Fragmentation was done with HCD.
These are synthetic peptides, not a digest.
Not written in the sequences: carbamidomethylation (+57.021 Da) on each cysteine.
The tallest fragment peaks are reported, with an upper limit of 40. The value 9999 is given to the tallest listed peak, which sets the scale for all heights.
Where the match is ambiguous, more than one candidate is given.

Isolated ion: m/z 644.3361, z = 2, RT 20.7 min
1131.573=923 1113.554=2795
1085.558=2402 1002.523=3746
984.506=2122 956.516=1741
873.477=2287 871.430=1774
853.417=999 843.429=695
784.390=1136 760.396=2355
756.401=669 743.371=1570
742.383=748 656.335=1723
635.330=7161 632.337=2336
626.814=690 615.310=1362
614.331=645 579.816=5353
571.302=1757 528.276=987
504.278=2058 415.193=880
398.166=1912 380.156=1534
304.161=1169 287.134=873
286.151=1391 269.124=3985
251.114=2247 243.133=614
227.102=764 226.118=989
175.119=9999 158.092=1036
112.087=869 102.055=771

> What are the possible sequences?
ERELQQSLER (0.99)

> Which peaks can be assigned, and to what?
175.119 [y1]; 304.161 [y2]; 504.278 [y4]; 632.337 [y5]; 760.396 [y6]; 873.477 [y7]; 1002.523 [y8]; 579.816 [y9++]; 286.151 [b2]; 415.193 [b3]; 528.276 [b4]; 656.335 [b5]; 784.390 [b6]; 871.430 [b7]; 984.506 [b8]; 1113.554 [b9]; 158.092 [y1-NH3]; 287.134 [y2-NH3]; 614.331 [y5-H2O]; 615.310 [y5-NH3]; 742.383 [y6-H2O]; 743.371 [y6-NH3]; 571.302 [y9-NH3++]; 269.124 [b2-NH3]; 398.166 [b3-NH3]; 853.417 [b7-H2O]; 102.055 [a1]; 756.401 [a6]; 843.429 [a7]; 956.516 [a8]; 1085.558 [a9]; 635.330 [precursor-H2O++]; 243.133 [int EL]; 112.087 [imm(R-NH3)]

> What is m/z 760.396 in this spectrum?
That peak, m/z 760.396, is y6: the last 6 residues (QQSLER), charge 1+.

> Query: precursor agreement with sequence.
Error -0.2 ppm vs. calculated m/z 644.3362.